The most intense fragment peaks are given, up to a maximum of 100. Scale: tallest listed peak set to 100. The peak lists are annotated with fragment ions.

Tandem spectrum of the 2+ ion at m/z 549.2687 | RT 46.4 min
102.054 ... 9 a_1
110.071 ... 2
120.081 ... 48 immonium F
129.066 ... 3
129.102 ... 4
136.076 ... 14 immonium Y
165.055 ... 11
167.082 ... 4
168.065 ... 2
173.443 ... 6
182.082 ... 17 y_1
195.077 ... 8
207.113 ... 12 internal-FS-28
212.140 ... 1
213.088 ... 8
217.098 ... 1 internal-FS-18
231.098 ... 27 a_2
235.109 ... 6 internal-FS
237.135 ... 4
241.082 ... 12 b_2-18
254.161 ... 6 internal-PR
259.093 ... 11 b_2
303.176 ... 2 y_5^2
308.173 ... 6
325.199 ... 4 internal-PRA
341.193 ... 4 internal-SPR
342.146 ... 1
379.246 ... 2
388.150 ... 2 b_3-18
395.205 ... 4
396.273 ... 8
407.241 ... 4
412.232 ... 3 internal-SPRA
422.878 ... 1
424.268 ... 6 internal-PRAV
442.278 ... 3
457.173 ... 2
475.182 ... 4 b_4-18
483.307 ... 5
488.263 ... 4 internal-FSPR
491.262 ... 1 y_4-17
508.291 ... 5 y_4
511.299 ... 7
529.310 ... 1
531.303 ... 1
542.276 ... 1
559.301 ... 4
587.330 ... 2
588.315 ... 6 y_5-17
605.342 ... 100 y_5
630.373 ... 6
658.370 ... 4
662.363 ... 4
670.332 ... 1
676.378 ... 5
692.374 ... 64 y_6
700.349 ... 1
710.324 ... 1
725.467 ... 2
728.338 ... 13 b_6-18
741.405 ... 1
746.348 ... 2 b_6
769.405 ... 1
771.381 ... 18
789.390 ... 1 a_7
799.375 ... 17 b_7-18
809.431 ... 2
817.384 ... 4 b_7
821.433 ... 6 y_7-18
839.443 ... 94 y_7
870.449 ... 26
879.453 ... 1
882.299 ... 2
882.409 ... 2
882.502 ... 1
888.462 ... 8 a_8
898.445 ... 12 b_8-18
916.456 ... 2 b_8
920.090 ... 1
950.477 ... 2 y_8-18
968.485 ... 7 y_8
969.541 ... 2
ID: EEFSPRAVY
P(correct): 99%
Theoretical neutral mass: 1096.5189 Da
Matched intensity: 74%
Backbone bonds with an ion: 8 of 8
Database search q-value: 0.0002
Protein: DNA replication licensing factor MCM6 (MCM6, Q14566)
Measured neutral mass: 1096.523 Da
Residues whose order the peaks leave open: none

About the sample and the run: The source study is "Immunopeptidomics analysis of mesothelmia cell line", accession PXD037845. Organism of origin: Homo sapiens. No protease step here; the peptides were measured undigested. Data acquired on Orbitrap Fusion.